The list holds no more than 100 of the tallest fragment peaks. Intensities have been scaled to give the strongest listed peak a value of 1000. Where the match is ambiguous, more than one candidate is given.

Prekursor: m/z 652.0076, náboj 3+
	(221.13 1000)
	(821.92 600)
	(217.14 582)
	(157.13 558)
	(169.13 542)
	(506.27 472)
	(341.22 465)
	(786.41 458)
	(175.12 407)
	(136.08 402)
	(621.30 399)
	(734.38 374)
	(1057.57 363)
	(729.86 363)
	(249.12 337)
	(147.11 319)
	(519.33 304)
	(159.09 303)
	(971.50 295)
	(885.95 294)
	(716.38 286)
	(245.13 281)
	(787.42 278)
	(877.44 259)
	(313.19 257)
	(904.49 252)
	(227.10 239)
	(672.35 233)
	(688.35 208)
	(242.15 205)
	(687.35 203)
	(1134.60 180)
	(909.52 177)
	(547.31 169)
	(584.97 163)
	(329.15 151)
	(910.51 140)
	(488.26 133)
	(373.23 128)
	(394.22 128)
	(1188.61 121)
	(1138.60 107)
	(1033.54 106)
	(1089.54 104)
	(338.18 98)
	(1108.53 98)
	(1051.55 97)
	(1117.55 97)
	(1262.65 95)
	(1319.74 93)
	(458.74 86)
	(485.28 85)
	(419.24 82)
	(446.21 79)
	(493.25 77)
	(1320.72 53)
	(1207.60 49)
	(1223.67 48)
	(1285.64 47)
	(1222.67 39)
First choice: EGKPEKFSFGLLDSPFR
Posterior probability: 99%
PTMs: none
Monoisotopic mass: 1952.9996 Da
Error: +0.7 ppm
Bonds covered: 9 of 16
Peak identities:
mz,ion
175.12,y1
245.13,y4-NH3 2+
394.22,b4-H2O
419.24,y3
488.26,y4-H2O
506.27,y4
621.30,y5
716.38,y6-H2O
734.38,y6
904.49,y8
1033.54,y9-H2O
1051.55,y9
1089.54,b10-H2O
1138.60,y10
1285.64,y11

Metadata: Sample species: Mus musculus. Sample details: material: nuclear extract; extract: GFP-trap immunoprecipitate. Digestion of the proteins employed trypsin. The fragmentation method was HCD, and the measurements were made on Q Exactive HF-X.